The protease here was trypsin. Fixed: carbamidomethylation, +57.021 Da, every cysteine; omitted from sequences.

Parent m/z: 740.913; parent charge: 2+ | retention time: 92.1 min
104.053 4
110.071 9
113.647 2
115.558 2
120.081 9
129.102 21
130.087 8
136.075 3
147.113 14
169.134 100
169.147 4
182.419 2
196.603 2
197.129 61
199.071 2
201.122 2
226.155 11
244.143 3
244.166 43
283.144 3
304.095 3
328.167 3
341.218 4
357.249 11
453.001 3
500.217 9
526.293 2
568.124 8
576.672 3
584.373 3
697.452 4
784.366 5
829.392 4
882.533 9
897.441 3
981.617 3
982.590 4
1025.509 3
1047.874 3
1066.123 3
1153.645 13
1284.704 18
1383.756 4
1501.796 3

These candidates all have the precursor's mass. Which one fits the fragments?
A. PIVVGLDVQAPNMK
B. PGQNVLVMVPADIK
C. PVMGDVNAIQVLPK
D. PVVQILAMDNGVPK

Answer: C

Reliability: firm
Fragment ions: [(147.113, "y1 +K"), (244.166, "y2 +P"), (357.249, "y3 +L"), (584.373, "y5 +QV"), (697.452, "y6 +I"), (882.533, "y8 +NA"), (981.617, "y9 +V"), (1153.645, "y11 +GD"), (1284.704, "y12 +M"), (1383.756, "y13 +V"), (197.129, "b2 +PV"), (328.167, "b3 +M"), (500.217, "b5 +GD"), (784.366, "b8 +VNA"), (897.441, "b9 +I"), (1025.509, "b10 +Q"), (129.102, "y1-H2O"), (130.087, "y1-NH3"), (226.155, "y2-H2O"), (169.134, "a2"), (304.095, "int. MGD"), (341.218, "int. IQV"), (104.053, "immonium M")]